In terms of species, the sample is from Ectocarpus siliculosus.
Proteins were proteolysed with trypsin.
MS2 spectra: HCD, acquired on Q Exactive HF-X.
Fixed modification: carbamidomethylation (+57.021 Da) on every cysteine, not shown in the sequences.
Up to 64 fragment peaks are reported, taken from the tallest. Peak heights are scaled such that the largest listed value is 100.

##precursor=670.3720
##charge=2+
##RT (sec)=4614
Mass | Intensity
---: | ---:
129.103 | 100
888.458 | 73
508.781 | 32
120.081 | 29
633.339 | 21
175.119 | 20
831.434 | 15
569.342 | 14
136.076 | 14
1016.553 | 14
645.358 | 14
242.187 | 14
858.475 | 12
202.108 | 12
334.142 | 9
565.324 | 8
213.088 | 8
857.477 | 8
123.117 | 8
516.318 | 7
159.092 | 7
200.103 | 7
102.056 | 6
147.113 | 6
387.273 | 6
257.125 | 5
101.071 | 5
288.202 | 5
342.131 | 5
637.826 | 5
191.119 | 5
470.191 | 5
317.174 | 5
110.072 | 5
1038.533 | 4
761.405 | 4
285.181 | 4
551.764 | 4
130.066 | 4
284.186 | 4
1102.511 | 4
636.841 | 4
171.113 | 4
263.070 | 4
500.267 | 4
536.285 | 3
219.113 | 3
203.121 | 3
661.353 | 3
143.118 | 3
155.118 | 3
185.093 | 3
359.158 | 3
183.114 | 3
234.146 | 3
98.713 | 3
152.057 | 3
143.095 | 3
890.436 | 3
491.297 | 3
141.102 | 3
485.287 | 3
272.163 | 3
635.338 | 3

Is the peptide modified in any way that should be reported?
Yes - cyclisation to pyroglutamate on the N-terminus.

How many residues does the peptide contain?
11 amino acid residues.

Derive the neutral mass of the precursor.
First m/z − 1.00728, then × 2: 1338.729 Da.

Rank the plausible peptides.
(-17.03)-QVIKGWEEVLR (confidence 0.99)

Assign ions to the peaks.
101.071 Q immonium
102.056 E immonium
159.092 W immonium
175.119 y1
183.114 a2
288.202 y2
387.273 y3
485.287 int. IKGW
491.297 b5-18
500.267 y8-17^2
508.781 y8^2
516.318 y4
565.324 y9^2
645.358 y5
831.434 y6
888.458 y7
1016.553 y8
Probably co-isolated: AQGLTWFTPDEQPLM(+15.99)TR, charge 3, m/z 669.66; its peaks: b2 200.103, b3 257.125, y4 536.285, y5 633.339, y7 890.436